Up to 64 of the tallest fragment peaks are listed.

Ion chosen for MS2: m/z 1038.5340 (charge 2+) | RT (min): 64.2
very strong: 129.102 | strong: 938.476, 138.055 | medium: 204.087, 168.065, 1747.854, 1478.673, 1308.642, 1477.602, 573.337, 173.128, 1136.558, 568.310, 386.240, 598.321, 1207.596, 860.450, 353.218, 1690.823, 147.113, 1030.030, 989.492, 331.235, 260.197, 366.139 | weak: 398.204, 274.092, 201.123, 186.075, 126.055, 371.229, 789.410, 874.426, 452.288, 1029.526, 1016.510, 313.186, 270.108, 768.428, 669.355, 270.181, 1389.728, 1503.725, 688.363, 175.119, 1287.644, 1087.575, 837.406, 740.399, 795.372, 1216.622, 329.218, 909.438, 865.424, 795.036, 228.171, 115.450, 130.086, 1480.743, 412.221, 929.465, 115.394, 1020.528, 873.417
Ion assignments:
* 129.102 = y1-H2O
* 130.086 = y1-NH3
* 147.113 = y1
* 173.128 = a2
* 201.123 = b2
* 228.171 = int VK
* 260.197 = y2
* 270.108 = int GPD
* 313.186 = int QAI
* 329.218 = b3
* 331.235 = y3
* 386.240 = b4
* 398.204 = int KGPD
* 573.337 = y5
* 598.321 = b6
* 688.363 = y6
* 768.428 = b8
* 789.410 = y7
* 837.406 = y16-NH3++
* 860.450 = y8
* 865.424 = y17-H2O++
* 873.417 = b17++
* 874.426 = y17++
* 929.465 = y18-H2O++
* 938.476 = y18++
* 989.492 = y9
* 1029.526 = precursor-H2O++
* 1030.030 = precursor-NH3++
* 1087.575 = b11
* 1136.558 = y10
* 1207.596 = y11
* 1216.622 = b12
* 1308.642 = y12
* 1503.725 = b15
* 1690.823 = y16
* 1747.854 = y17
Putative peptide: TVKGPDGLTAFEATDNQAIK, 0.99
Mods: none
Chemical formula: C90H146N24O32
Precursor error: -0.0 ppm
Intensity explained: 63%
Cleavages seen: 15 of 19
Taxon: Homo sapiens
Measured neutral mass: 2075.053 Da

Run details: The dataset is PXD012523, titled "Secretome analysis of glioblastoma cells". The sample was sourced from Homo sapiens. Sample conditions: strain: LN308 glioblastoma cell line; material: conditioned medium (secretome); medium: serum-free DMEM; extract: ethanol-precipitated proteins, tryptic digest. The digesting enzyme was trypsin. Spectra were acquired by HCD fragmentation; the instrument was Q Exactive.